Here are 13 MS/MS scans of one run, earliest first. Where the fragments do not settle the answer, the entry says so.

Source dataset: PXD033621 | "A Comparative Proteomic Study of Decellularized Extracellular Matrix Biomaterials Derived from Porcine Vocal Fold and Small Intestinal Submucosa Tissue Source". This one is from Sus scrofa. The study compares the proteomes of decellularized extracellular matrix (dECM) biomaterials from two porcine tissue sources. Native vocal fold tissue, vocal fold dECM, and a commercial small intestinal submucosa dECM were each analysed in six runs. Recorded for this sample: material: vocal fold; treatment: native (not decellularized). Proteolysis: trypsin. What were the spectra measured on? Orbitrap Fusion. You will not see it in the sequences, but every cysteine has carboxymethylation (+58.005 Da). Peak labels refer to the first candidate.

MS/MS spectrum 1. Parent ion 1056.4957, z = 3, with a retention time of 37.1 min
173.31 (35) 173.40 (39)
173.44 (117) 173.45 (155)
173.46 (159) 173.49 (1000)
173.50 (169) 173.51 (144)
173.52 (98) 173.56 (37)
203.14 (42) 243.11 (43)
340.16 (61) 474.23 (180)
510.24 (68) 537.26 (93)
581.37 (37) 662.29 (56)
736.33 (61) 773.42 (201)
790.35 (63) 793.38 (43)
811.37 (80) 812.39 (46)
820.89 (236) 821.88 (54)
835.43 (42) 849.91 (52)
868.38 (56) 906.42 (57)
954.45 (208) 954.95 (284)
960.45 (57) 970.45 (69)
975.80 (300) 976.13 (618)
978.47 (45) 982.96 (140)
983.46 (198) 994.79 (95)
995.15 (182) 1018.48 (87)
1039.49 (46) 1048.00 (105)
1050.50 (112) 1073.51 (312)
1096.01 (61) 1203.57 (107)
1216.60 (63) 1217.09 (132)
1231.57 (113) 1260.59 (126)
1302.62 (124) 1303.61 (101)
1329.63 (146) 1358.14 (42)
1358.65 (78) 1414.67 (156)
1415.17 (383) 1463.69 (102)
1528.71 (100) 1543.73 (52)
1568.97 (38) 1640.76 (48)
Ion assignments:
m/z 474.23: y4
m/z 662.29: y6 +GM
m/z 790.35: y7 +Q
m/z 960.45: y9 +GL
m/z 1073.51: y10 +P[+15.9949]
m/z 537.26: y10 2+
m/z 1231.57: y12 +GT
m/z 1302.62: y13 +A
m/z 1543.73: y16 +P[+15.9949]GA
m/z 1640.76: y17 +P
m/z 820.89: y17 2+
m/z 954.45: y20 2+ +P[+15.9949]PG
m/z 982.96: y21 2+ +G
m/z 1018.48: y22 2+ +A
m/z 1216.60: y27 2+
m/z 1329.63: y29 2+ +PE
m/z 1358.14: y30 2+ +G
m/z 1414.67: y31 2+ +P[+15.9949]
m/z 243.11: b4
m/z 340.16: b5 +P
m/z 510.24: b7 +P[+15.9949]G
m/z 736.33: b9 +PE
m/z 978.47: b12 +GGK
m/z 1203.57: b15 +GPA
m/z 1260.59: b16 +G
m/z 1048.00: b26 2+
m/z 812.39: y17-NH3 2+
m/z 1039.49: b26-NH3 2+
m/z 1096.01: b27-NH3 2+
m/z 1050.50: parent-H2O 3+
m/z 954.95: y20 2+ M+1
m/z 983.46: y21 2+ M+1
m/z 1217.09: y27 2+ M+1
m/z 1358.65: y30 2+ M+1
m/z 1415.17: y31 2+ M+1
Best candidate: GGAGPP[+15.9949]GPEGGKGPAGP[+15.9949]PGPP[+15.9949]GAAGTP[+15.9949]GLQGMP[+15.9949]GER
Confidence: unlikely, 25%
Other candidates: GGAGPP[+15.9949]GPEGGKGPAGP[+15.9949]P[+15.9949]GPPGAAGTP[+15.9949]GLQGMP[+15.9949]GER (unlikely, 5%); GGAGPP[+15.9949]GPEGGKGPAGPP[+15.9949]GP[+15.9949]PGAAGTP[+15.9949]GLQGMP[+15.9949]GER (unlikely, 5%)
The fragments leave the site open.

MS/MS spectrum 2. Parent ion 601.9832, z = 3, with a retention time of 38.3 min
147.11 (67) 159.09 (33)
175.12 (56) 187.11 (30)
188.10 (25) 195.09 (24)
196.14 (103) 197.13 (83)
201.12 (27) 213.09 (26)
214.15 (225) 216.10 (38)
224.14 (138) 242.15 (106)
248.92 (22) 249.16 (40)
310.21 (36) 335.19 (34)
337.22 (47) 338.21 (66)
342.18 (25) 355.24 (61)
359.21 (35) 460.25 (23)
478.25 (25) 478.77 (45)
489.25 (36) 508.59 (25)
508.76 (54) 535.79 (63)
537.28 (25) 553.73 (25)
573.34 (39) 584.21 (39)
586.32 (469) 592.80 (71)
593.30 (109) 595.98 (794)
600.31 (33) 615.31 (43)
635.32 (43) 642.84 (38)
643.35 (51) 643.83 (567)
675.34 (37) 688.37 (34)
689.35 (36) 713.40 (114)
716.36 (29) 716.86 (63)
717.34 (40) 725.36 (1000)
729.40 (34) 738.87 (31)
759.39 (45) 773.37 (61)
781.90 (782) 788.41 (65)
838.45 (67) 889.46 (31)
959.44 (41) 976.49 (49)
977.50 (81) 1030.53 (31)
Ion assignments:
m/z 175.12: y1 +R
m/z 359.21: y3 +PS
m/z 713.40: y7
m/z 478.77: y9 2+ +SR
m/z 535.79: y10 2+ +N
m/z 586.32: y11 2+ +T
m/z 643.83: y12 2+ +S[+27.9949]
m/z 725.36: y13 2+ +Y
m/z 781.90: y14 2+ +I
m/z 838.45: y15 2+ +L
m/z 242.15: b2 +QL
m/z 355.24: b3 +I
m/z 342.18: y3-NH3
m/z 635.32: y12-NH3 2+
m/z 224.14: b2-H2O
m/z 337.22: b3-H2O
m/z 338.21: b3-NH3
m/z 615.31: b5-H2O
m/z 716.36: b6-H2O
m/z 717.34: b6-NH3
m/z 537.28: b9-H2O 2+
m/z 214.15: a2
m/z 595.98: parent-H2O 3+
m/z 188.10: internal-TN-CO
m/z 197.13: internal-VP
m/z 216.10: internal-TN
Best candidate: QLIYS[+27.9949]TNSRPTGVPSR
Confidence: probable, 85%
Chemical formula: C77H126N24O26 | Calculated mass: 1802.9275 Da

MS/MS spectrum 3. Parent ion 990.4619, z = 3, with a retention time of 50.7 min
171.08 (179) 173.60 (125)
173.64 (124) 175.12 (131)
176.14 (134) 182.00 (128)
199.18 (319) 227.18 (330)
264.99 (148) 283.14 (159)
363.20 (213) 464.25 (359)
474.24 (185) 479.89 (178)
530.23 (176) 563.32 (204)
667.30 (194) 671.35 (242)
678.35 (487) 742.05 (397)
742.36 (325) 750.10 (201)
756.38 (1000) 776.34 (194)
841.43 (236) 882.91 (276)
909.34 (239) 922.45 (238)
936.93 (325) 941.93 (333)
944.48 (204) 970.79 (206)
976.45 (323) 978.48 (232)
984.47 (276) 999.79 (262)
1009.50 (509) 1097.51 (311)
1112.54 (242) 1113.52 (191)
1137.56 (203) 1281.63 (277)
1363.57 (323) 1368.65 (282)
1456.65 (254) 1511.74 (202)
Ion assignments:
m/z 175.12: y1 +R
m/z 363.20: y3 +ST
m/z 464.25: y4 +T
m/z 563.32: y5 +V
m/z 678.35: y6 +D
m/z 922.45: y8 +SR[+0.9840]
m/z 1009.50: y9 +S
m/z 1137.56: y10 +Q
m/z 1281.63: y12 +GS
m/z 1368.65: y13 +S
m/z 227.18: b2 +LL
m/z 978.48: b9
m/z 1112.54: y21-H2O 2+
m/z 1363.57: y26-NH3 2+
m/z 199.18: a2
m/z 984.47: parent-H2O 3+
Best candidate: LLEGEDAHLSSSQFSSGSQSSR[+0.9840]DVTSTR
Confidence: possible, 40%

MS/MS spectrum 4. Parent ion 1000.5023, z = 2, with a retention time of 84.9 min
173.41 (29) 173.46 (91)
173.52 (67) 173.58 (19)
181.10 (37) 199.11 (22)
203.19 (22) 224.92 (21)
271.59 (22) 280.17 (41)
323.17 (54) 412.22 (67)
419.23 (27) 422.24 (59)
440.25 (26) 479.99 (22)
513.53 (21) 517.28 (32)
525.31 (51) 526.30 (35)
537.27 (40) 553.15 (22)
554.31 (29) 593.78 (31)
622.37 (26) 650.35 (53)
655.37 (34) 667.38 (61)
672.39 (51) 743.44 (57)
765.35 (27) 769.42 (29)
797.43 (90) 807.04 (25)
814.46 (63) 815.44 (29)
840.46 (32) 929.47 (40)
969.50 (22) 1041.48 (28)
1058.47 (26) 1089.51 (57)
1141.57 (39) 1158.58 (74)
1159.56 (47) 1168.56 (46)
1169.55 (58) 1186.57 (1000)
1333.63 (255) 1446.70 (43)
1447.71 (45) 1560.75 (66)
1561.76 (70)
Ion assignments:
m/z 419.23: y4
m/z 1089.51: y10
m/z 1186.57: y11 +P
m/z 593.78: y11 2+
m/z 1333.63: y12 +F
m/z 1446.70: y13 +L
m/z 1560.75: y14 +N
m/z 929.47: y17 2+ +PTV
m/z 440.25: b5
m/z 667.38: b7 +NL
m/z 814.46: b8 +F
m/z 1168.56: y11-H2O
m/z 1169.55: y11-NH3
m/z 323.17: b4-H2O
m/z 422.24: b5-H2O
m/z 537.27: b6-NH3
m/z 650.35: b7-NH3
m/z 797.43: b8-NH3
m/z 181.10: internal-PT-H2O
m/z 199.11: internal-PT
m/z 412.22: internal-PTVN
m/z 1447.71: y13 M+1
m/z 1561.76: y14 M+1
Best candidate: AAPTVNLFPPS[+27.9949]SEELGTNK
Confidence: unlikely, 20%
Other candidates: AAPTVNLFPPSS[+27.9949]EELGTNK (unlikely, 20%)
The fragments leave the site open.

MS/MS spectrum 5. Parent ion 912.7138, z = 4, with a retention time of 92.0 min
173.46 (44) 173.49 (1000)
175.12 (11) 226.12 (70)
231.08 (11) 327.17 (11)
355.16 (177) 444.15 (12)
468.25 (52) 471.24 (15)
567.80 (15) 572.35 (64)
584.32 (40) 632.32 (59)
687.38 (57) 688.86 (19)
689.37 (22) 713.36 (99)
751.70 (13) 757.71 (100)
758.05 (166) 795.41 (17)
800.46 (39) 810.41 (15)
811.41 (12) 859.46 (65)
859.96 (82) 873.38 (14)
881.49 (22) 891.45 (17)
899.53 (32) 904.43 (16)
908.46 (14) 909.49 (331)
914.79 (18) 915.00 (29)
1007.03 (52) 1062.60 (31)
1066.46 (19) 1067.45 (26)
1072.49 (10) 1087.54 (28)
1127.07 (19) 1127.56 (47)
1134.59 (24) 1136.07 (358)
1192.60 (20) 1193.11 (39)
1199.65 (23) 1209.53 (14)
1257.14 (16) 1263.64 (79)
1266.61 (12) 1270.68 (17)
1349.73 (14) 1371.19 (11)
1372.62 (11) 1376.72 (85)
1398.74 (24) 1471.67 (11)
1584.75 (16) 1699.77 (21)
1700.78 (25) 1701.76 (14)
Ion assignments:
m/z 175.12: y1 +R
m/z 572.35: y5
m/z 687.38: y6 +N[+0.9840]
m/z 800.46: y7 +L
m/z 899.53: y8 +V
m/z 1062.60: y9 +Y
m/z 1199.65: y10 +H
m/z 1270.68: y11 +A
m/z 1398.74: y12 +Q
m/z 1007.03: y18 2+
m/z 1087.54: y19 2+ +C
m/z 1136.07: y20 2+ +P
m/z 757.71: y20 3+
m/z 1192.60: y21 2+ +L
m/z 795.41: y21 3+
m/z 1257.14: y22 2+ +E
m/z 471.24: b4
m/z 584.32: b5 +L
m/z 713.36: b6 +E
m/z 810.41: b7 +P
m/z 909.49: b8 +V
m/z 1134.59: b10 +PQ
m/z 567.80: b10 2+
m/z 1263.64: b11 +E
m/z 632.32: b11 2+
m/z 1376.72: b12 +L
m/z 688.86: b12 2+
m/z 1127.07: y20-H2O 2+
m/z 1127.56: y20-NH3 2+
m/z 881.49: a8
m/z 226.12: internal-PQ
m/z 355.16: internal-PQE
m/z 444.15: internal-PCGQ
m/z 468.25: internal-PQEL
m/z 689.37: b12 2+ M+1
m/z 758.05: y20 3+ M+1
m/z 1193.11: y21 2+ M+1
Best candidate: SFVHLEPVPQELPCGQTQTVQAHYVLN[+0.9840]GQVLR selected as M+1
Confidence: probable, 90%
Chemical formula: C162H252N44O50S | Calculated mass: 3645.8250 Da

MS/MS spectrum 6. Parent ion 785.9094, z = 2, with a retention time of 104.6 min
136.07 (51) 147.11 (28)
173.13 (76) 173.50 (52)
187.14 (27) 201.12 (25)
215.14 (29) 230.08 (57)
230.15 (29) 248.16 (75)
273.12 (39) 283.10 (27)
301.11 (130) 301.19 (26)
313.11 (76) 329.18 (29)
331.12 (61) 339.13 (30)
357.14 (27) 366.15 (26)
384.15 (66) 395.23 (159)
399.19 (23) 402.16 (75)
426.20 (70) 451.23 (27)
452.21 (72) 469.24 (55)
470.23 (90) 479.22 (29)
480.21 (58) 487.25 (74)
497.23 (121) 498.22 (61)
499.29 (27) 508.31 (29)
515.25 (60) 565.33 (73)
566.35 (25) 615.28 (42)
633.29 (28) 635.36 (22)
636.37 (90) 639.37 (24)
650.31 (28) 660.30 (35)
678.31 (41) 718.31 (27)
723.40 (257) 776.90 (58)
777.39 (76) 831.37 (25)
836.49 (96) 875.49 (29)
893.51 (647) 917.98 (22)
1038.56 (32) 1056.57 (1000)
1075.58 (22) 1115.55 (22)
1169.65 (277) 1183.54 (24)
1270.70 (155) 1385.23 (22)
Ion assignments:
m/z 147.11: y1 +K
m/z 248.16: y2 +T
m/z 395.23: y3 +F
m/z 508.31: y4 +I
m/z 565.33: y5 +G
m/z 636.37: y6 +A
m/z 723.40: y7 +S
m/z 836.49: y8 +L
m/z 893.51: y9 +G
m/z 1056.57: y10 +Y
m/z 1169.65: y11 +L
m/z 1270.70: y12 +T
m/z 301.11: b3 +AN[+0.9840]N
m/z 402.16: b4 +T
m/z 515.25: b5 +L
m/z 678.31: b6 +Y
m/z 230.15: y2-H2O
m/z 875.49: y9-H2O
m/z 1038.56: y10-H2O
m/z 283.10: b3-H2O
m/z 384.15: b4-H2O
m/z 497.23: b5-H2O
m/z 498.22: b5-NH3
m/z 660.30: b6-H2O
m/z 273.12: a3
m/z 487.25: a5
m/z 650.31: a6
m/z 776.90: parent-H2O 2+
m/z 777.39: parent-NH3 2+
m/z 173.13: internal-LS-CO
m/z 187.14: internal-TL-CO
m/z 201.12: internal-LS
m/z 215.14: internal-TL
m/z 230.08: internal-N[+0.9840]N
m/z 313.11: internal-N[+0.9840]NT-H2O
m/z 329.18: internal-NTL
m/z 331.12: internal-N[+0.9840]NT
m/z 136.07: imm(Y)
Best candidate: AN[+0.9840]NTLYGLSAGIFTK
Confidence: possible, 60%
Other candidates: ANN[+0.9840]TLYGLSAGIFTK (possible, 40%)
The fragments leave the site open.

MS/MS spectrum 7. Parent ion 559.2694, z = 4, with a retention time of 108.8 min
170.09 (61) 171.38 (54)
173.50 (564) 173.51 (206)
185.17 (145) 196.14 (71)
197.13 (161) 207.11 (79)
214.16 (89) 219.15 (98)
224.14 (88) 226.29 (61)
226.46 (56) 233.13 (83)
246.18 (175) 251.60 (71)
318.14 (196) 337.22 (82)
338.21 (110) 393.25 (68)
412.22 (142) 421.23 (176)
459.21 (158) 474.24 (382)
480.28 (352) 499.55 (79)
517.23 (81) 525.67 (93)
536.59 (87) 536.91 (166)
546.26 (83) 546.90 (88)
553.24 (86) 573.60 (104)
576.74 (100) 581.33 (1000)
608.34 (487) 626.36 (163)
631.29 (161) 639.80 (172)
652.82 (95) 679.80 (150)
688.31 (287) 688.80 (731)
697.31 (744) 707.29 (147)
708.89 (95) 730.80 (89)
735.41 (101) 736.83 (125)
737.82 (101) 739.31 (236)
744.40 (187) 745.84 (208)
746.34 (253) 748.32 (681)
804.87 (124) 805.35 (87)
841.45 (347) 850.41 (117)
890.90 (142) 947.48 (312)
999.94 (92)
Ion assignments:
m/z 246.18: y2 +VK
m/z 393.25: y3 +F
m/z 197.13: y3 2+
m/z 480.28: y4 +S
m/z 581.33: y5 +T
m/z 744.40: y6 +Y
m/z 841.45: y7 +P
m/z 421.23: y7 2+
m/z 748.32: y13 2+
m/z 804.87: y14 2+ +I
m/z 890.90: y16 2+ +GD
m/z 626.36: b6
m/z 412.22: y7-H2O 2+
m/z 739.31: y13-H2O 2+
m/z 224.14: b2-H2O
m/z 337.22: b3-H2O
m/z 338.21: b3-NH3
m/z 608.34: b6-H2O
m/z 214.16: a2
Best candidate: QILVGDIGDTVEDPYTSFVK with a calcium ion in place of two protons (+37.947 Da) (unlocalised)
Confidence: possible, 40%

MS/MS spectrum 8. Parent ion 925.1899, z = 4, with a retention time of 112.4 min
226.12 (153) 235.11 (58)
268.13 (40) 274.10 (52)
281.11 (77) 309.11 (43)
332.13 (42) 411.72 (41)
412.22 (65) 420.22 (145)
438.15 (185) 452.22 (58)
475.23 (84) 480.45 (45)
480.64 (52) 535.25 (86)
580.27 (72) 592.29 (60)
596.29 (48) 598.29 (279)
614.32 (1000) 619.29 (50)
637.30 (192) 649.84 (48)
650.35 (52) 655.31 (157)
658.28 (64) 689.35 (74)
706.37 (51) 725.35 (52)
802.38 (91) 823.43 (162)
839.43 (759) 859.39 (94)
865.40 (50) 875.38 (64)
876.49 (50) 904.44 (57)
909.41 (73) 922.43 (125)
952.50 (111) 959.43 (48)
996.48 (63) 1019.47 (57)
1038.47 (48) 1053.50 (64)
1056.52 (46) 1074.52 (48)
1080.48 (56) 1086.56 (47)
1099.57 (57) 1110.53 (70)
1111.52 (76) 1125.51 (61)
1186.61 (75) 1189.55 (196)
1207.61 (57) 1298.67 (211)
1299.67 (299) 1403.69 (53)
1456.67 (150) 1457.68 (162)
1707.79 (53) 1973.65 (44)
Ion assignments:
m/z 614.32: y5
m/z 839.43: y7 +PQ
m/z 420.22: y7 2+
m/z 952.50: y8 +L
m/z 1099.57: y9 +F
m/z 1186.61: y10 +S
m/z 274.10: b3 +TGD
m/z 598.29: b7
m/z 655.31: b8 +G
m/z 865.40: b10 +PP[+15.9949]
m/z 922.43: b11 +G
m/z 1019.47: b12 +P
m/z 1189.55: b14 +P[+15.9949]G
m/z 1456.67: b17 +P[+15.9949]PG
m/z 1707.79: b20 +PPG
m/z 596.29: y5-H2O
m/z 725.35: y6-NH3
m/z 580.27: b7-H2O
m/z 637.30: b8-H2O
m/z 226.12: internal-PQ
m/z 235.11: internal-FS
m/z 268.13: internal-GPP[+15.9949]
m/z 535.25: internal-PP[+15.9949]GPP[+15.9949]G
m/z 1457.68: b17 M+1
Best candidate: TGDAGPVGPP[+15.9949]GPP[+15.9949]GP[+15.9949]PGPPGPPSGGFDFSFLPQP[+15.9949]PQEK
Confidence: unlikely, 15%
Other candidates: TGDAGPVGP[+15.9949]PGPP[+15.9949]GPP[+15.9949]GPPGPPSGGFDFSFLPQP[+15.9949]PQEK (unlikely, 15%)
The fragments leave the site open.

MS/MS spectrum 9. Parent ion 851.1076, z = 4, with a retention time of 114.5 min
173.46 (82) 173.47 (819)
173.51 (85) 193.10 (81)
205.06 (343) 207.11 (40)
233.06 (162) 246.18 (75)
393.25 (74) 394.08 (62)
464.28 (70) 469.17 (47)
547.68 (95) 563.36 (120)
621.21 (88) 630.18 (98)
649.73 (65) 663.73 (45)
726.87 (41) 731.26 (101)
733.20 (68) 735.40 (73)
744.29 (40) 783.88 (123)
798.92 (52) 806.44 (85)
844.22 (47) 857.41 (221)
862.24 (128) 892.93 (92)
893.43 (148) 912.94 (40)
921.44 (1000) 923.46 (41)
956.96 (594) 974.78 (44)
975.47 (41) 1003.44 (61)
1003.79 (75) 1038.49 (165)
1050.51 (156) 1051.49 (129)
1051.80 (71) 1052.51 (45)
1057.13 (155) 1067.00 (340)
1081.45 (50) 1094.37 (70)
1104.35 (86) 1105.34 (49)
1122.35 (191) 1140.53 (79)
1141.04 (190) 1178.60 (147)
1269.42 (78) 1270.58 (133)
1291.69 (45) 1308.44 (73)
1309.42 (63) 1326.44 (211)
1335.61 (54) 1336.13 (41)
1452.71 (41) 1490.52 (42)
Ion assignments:
m/z 246.18: y2 +VK
m/z 393.25: y3 +F
m/z 464.28: y4 +A
m/z 563.36: y5 +V
m/z 735.40: y7 +GD
m/z 806.44: y8 +A
m/z 1050.51: y10 +ED
m/z 1178.60: y11 +K
m/z 1291.69: y12 +L
m/z 1452.71: y13 +C
m/z 783.88: y14 2+ +N
m/z 857.41: y15 2+ +F
m/z 892.93: y16 2+ +A
m/z 921.44: y17 2+ +G
m/z 956.96: y18 2+ +A
m/z 1038.49: y19 2+ +Y
m/z 1067.00: y20 2+ +G
m/z 1140.53: y21 2+ +F
m/z 1003.44: y27 3+
m/z 1057.13: y28 3+ +C
m/z 233.06: b2 +CA
m/z 394.08: b3 +C
m/z 733.20: b6 +SN[+0.9840]H
m/z 862.24: b7 +E
m/z 1122.35: b9 +PY
m/z 1269.42: b10 +F
m/z 1326.44: b11 +G
m/z 663.73: b11 2+
m/z 912.94: y17-NH3 2+
m/z 844.22: b7-H2O
m/z 1104.35: b9-H2O
m/z 1308.44: b11-H2O
m/z 1309.42: b11-NH3
m/z 205.06: a2
m/z 469.17: internal-SN[+0.9840]HE
m/z 893.43: y16 2+ M+1
m/z 1141.04: y21 2+ M+1
Best candidate: CACSN[+0.9840]HEPYFGYAGAFNCLKEDAGDVAFVK
Confidence: probable, 90%
Chemical formula: C149H209N35O51S3 | Calculated mass: 3400.3999 Da

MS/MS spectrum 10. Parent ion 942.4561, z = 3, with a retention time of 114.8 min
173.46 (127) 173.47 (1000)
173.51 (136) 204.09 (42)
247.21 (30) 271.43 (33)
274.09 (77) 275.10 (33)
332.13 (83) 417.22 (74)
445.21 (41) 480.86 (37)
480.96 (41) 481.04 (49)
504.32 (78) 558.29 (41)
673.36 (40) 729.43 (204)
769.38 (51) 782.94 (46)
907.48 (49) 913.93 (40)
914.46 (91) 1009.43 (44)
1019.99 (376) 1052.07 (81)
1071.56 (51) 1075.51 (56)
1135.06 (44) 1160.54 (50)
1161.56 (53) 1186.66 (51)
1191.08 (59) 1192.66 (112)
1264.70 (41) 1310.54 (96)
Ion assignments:
m/z 504.32: y4
m/z 729.43: y6 +PQ
m/z 1019.99: y19 2+
m/z 1191.08: y22 2+ +LTQ
m/z 275.10: b2 +LC
m/z 332.13: b3 +G
m/z 445.21: b4 +I
m/z 558.29: b5 +L
m/z 1075.51: y20-NH3 2+
m/z 769.38: b7-H2O
m/z 417.22: a4
Best candidate: LCGILTQPN[+0.9840]GPFAACHGALDPQPFLK
Confidence: probable, 90%
Chemical formula: C127H193N31O38S2 | Calculated mass: 2824.3564 Da

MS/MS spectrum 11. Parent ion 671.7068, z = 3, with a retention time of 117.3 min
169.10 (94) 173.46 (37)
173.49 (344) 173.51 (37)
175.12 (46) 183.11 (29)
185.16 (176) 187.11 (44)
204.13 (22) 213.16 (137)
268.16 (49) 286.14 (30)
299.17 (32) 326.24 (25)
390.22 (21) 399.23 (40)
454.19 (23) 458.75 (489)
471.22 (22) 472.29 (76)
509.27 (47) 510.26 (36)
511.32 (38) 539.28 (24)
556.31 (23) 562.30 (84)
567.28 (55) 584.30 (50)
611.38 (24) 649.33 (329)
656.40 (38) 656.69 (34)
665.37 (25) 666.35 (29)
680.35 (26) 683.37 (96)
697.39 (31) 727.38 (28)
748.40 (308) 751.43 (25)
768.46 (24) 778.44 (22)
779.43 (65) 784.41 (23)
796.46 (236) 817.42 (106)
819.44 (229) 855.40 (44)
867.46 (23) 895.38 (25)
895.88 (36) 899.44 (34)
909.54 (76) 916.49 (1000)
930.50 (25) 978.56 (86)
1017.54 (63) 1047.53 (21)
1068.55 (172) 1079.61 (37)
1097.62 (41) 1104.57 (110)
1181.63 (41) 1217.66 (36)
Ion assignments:
m/z 175.12: y1 +R
m/z 562.30: y4 +CII
m/z 649.33: y5 +S
m/z 748.40: y6 +V
m/z 819.44: y7 +A
m/z 916.49: y8 +P
m/z 458.75: y8 2+
m/z 1017.54: y9 +T
m/z 509.27: y9 2+
m/z 1104.57: y10 +S
m/z 1217.66: y11 +L
m/z 213.16: b2 +LV
m/z 326.24: b3 +I
m/z 511.32: b5 +GQ
m/z 683.37: b7 +N[+0.9840]G
m/z 796.46: b8 +I
m/z 909.54: b9 +L
m/z 1097.62: b11 +ST
m/z 665.37: b7-H2O
m/z 666.35: b7-NH3
m/z 778.44: b8-H2O
m/z 779.43: b8-NH3
m/z 978.56: b10-H2O
m/z 1079.61: b11-H2O
m/z 185.16: a2
m/z 768.46: a8
m/z 169.10: internal-PA
m/z 187.11: internal-VS
m/z 268.16: internal-PAV
m/z 286.14: internal-N[+0.9840]GI
m/z 299.17: internal-IGQ
m/z 399.23: internal-N[+0.9840]GIL
Best candidate: LVIGQN[+0.9840]GILSTPAVSCIIR
Confidence: probable, 95%
Chemical formula: C88H153N23O28S | Calculated mass: 2012.0976 Da

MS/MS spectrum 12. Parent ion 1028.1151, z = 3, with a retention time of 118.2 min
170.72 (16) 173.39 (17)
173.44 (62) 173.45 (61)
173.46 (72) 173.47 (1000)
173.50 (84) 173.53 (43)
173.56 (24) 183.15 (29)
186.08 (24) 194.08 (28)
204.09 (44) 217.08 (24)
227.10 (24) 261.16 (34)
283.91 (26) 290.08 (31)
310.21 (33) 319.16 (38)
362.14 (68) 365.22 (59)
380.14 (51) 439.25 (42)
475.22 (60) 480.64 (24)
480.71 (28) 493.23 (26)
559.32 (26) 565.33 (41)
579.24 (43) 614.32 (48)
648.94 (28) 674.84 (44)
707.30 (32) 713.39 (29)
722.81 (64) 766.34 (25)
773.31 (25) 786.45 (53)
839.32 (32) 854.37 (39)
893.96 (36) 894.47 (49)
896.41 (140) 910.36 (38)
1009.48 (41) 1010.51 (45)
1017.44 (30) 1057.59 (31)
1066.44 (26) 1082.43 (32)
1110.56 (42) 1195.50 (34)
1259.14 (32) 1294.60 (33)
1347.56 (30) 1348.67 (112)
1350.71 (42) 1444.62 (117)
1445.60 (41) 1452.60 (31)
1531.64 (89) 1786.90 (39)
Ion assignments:
m/z 319.16: y3 +N[+0.9840]GK
m/z 579.24: y5 +CV
m/z 707.30: y6 +Q
m/z 854.37: y7 +F
m/z 1017.44: y8 +Y
m/z 1347.56: y11 +TND
m/z 1444.62: y12 +P
m/z 722.81: y12 2+
m/z 1531.64: y13 +S
m/z 217.08: b2 +SE
m/z 614.32: b7
m/z 713.39: b8 +V
Best candidate: SEGLAGVVCYTENAVSPTNDYFQCVN[+0.9840]GK
Confidence: likely, 75%

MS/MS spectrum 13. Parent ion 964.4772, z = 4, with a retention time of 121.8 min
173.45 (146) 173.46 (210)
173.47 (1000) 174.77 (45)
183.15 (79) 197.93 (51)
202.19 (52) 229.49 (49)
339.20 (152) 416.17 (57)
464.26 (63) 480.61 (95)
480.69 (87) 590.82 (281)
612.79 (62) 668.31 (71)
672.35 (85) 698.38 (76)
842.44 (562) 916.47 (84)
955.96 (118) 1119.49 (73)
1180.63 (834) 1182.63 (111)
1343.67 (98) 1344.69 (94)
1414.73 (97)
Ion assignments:
m/z 842.44: y7
m/z 1180.63: y10 +PLQ
m/z 590.82: y10 2+
m/z 1343.67: y11 +Y
m/z 672.35: y11 2+
m/z 1414.73: y12 +A
m/z 916.47: b15-H2O 2+
m/z 339.20: internal-PLQ
Best candidate: QVYQIVKPLNPNFCFLQCTSAYPLQPEDVNLR selected as M+1
Confidence: unlikely, 25%
Other candidates: QVYQIVKPLNPN[+0.9840]FCFLQCTSAYPLQPEDVNLR (unlikely, 15%); QVYQIVKPLN[+0.9840]PNFCFLQCTSAYPLQPEDVNLR (unlikely, 10%)
Either deamidation, or the instrument picked a heavier isotope.